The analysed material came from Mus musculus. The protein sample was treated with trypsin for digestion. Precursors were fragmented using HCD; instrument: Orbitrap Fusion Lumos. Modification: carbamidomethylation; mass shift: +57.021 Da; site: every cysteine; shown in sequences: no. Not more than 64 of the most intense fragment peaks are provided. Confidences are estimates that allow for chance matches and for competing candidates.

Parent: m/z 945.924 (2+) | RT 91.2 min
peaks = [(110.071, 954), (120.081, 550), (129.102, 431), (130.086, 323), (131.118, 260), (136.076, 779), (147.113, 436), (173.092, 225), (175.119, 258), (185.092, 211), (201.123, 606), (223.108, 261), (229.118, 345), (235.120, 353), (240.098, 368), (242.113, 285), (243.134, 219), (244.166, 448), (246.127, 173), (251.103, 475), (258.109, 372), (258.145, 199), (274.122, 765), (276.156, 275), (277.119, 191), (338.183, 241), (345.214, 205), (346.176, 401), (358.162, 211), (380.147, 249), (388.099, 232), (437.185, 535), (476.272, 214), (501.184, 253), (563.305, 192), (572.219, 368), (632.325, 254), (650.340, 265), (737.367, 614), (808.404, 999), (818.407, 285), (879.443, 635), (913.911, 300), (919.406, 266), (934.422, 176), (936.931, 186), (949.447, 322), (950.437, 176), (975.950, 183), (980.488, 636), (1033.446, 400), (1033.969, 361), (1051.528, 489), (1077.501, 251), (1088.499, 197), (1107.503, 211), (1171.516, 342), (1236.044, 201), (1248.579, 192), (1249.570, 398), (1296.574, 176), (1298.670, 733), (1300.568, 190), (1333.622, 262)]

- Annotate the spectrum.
  147.113 = y1 +K | 632.325 = y5 | 818.407 = y6 +W | 949.447 = y7 +M | 1077.501 = y8 +Q | 1333.622 = y10 +QQ | 229.118 = b2 +DL | 358.162 = b3 +E | 129.102 = y1-18 | 130.086 = y1-17 | 201.123 = a2 | 936.931 = p-18^2

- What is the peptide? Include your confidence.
  DLEAEQQQMWNEELK
Posterior probability: 85%

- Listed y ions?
  y1, y5, y6, y7, y8 and y10.